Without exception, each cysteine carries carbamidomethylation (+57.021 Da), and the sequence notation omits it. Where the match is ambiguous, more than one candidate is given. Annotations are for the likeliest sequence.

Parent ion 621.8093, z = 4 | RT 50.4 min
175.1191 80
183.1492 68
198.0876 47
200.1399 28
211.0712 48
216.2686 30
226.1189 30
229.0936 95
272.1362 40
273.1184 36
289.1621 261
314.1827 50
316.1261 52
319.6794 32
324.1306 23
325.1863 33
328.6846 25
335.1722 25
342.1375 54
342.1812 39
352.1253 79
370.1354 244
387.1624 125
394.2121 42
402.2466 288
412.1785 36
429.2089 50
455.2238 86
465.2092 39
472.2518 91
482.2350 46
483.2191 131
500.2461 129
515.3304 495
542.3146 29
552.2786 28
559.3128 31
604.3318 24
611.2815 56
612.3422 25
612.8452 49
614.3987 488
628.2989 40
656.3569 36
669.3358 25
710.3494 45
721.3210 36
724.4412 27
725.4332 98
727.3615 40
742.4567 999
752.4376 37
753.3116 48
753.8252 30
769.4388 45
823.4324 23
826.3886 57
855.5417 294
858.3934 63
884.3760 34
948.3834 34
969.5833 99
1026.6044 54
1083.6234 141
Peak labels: b6-H2O^2 (319.68), b6^2 (328.68), b5 (559.31), b6 (656.36), y13-CH4SO^2 (721.32), y13^2 (753.31), b7 (769.44), y15-CH4SO^2 (826.39), y15^2 (858.39), y8 (948.38)
Shortlist: {"LKESTPLPISAYHVSGEYAM[Oxidation]M[Oxidation]K": "tentative"}
Precursor neutral mass: 2483.208 Da
Apparently also in the isolation window: ASGGNIQVLINR, charge 2, m/z 621.35; its peaks: y1 (175.12), b4 (273.12), y2 (289.16), b5 (387.16), y3 (402.25), b6 (500.25), y4 (515.33), y5 (614.40), y6 (742.46), y7 (855.54), y8 (969.58), y9 (1026.60), y10 (1083.62)

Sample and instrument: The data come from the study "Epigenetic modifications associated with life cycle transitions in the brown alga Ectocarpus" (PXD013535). The sample derives from Ectocarpus siliculosus. Sample details: strain: Ec32; material: histones from isolated nuclei; extract: acid-extracted histones, SDS-PAGE gel band, protease digest. The protein sample was treated with trypsin for digestion. Fragment spectra were generated by HCD and measured on Q Exactive HF-X.